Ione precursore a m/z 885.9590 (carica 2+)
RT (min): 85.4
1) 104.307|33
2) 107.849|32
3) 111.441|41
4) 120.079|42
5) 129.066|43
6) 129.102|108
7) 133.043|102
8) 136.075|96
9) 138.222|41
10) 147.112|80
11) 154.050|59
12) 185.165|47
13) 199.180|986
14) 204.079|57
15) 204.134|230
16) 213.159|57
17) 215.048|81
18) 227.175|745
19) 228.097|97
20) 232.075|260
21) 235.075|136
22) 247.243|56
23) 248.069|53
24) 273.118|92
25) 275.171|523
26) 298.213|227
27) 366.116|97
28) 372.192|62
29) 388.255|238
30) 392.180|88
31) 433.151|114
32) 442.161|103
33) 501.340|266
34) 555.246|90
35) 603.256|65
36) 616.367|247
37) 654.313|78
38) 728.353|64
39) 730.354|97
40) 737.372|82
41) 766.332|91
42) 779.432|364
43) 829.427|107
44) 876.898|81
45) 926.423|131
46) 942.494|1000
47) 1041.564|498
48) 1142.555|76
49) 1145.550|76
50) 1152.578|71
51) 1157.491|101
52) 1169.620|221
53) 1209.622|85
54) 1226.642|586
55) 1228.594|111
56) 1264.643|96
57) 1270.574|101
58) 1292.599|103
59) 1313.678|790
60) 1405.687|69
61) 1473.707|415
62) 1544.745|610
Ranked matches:
  LIAC(+57.02)SGQVYYDLIAGK | 99%
Mods: carbamidomethylation on C4
Calculated monoisotopic mass: 1769.9022 Da
Intensity explained: 82%
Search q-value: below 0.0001
Measured neutral mass: 1769.903 Da
Residues the ladder does not order: none
Explained peaks:
y1 +K 147.112
y2 +G 204.134
y3 +A 275.171
y4 +I 388.255
y5 +L 501.340
y6 +D 616.367
y7 +Y 779.432
y8 +Y 942.494
y9 +V 1041.564
y10 +Q 1169.620
y11 +G 1226.642
y12 +S 1313.678
y13 +C(+57.02) 1473.707
y14 +A 1544.745
b2 +LI 227.175
b3 +A 298.213
b7 730.354
b8 +V 829.427
b11 +YYD 1270.574
y1-H2O 129.102
y11-NH3 1209.622
y13-H2O++ 728.353
a2 199.180
internal-AG 129.066
internal-AC(+57.02)-CO 204.079
internal-AC(+57.02) 232.075
internal-C(+57.02)S 248.069
internal-SGQ 273.118
internal-YDL 392.180
internal-C(+57.02)SGQ 433.151
internal-YYD 442.161
internal-YYDL 555.246
C(cam) immonium 133.043
Y immonium 136.075

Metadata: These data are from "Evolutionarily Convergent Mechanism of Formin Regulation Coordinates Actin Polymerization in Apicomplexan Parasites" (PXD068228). Origin (species): Toxoplasma gondii ME49. Sample details: strain: ME49; extract: in-gel tryptic digest. The protease here was trypsin. MS/MS acquired on Orbitrap Eclipse.